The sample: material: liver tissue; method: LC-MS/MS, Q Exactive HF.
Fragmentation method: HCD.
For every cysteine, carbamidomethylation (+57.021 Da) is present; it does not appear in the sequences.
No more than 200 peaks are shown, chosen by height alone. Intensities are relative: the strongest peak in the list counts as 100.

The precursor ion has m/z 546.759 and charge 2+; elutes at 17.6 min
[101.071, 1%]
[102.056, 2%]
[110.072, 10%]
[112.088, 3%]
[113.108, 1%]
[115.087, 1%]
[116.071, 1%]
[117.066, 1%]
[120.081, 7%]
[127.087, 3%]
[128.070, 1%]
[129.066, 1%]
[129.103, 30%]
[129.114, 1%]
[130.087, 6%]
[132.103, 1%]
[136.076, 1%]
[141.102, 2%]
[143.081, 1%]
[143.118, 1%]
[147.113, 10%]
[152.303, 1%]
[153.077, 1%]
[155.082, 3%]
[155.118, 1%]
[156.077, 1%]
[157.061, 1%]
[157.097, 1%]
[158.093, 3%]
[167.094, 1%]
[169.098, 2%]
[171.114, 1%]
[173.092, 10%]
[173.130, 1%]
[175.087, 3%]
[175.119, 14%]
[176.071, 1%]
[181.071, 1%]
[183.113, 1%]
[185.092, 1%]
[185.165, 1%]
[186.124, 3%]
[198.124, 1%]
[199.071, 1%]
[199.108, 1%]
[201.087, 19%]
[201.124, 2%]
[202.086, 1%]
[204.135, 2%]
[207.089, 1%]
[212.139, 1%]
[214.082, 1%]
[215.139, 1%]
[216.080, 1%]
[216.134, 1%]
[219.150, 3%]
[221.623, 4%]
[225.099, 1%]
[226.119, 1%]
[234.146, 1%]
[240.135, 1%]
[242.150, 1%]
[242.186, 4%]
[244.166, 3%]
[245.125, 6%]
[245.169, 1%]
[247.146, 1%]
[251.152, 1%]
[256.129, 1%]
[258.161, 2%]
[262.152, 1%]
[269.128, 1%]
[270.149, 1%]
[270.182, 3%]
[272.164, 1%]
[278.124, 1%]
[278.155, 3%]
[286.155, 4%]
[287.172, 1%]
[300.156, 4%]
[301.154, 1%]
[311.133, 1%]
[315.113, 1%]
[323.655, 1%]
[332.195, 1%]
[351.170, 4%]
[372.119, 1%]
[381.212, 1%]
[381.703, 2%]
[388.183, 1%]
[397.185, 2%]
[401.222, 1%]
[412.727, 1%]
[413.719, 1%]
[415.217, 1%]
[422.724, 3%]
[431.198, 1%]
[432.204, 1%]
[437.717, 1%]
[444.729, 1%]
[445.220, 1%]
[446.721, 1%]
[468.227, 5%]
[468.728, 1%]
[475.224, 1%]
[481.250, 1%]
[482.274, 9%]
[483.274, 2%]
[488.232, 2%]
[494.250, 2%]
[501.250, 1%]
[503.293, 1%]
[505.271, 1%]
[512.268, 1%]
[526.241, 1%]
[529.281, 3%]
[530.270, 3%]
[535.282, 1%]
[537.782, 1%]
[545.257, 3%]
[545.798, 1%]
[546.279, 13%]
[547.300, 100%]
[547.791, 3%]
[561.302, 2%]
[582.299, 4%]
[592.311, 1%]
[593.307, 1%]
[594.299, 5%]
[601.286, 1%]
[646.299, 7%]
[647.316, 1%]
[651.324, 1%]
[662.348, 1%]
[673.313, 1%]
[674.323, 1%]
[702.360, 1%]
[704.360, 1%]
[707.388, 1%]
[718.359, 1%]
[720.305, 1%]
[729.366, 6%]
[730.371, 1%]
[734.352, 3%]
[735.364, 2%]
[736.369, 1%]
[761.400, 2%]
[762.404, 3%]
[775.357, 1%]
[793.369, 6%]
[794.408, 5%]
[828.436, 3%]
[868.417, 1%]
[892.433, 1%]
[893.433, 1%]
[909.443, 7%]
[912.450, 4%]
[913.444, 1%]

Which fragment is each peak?
129.103 y1-H2O, 201.087 b2, 147.113 y1, 110.072 immonium H, 173.092 a2, 646.299 y6, 120.081 immonium F, 729.366 y7-CH4SO, 130.087 y1-NH3, 793.369 y7, 300.156 b3, 351.170 y3, 582.299 y6-CH4SO, 186.124 y2-H2O, 828.436 y8-CH4SO, 488.232 y4, 102.056 immonium E, 204.135 y2, 397.185 y7++, 481.250 y5-CH4SO, 775.357 y7-H2O, 388.183 y7-H2O++, 892.433 y8, 730.371 y7-CH4SO 13C, 893.433 y8 13C, 323.655 y6++, 272.164 a3, 446.721 y8++, 437.717 y8-H2O++, 287.172 y3-CH4SO

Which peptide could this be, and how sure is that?
1. AEVFTGHM[Oxidation]GK | 0.99

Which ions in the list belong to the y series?
y1, y2, y3, y4, y6, y7 and y8.

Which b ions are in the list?
b2 and b3.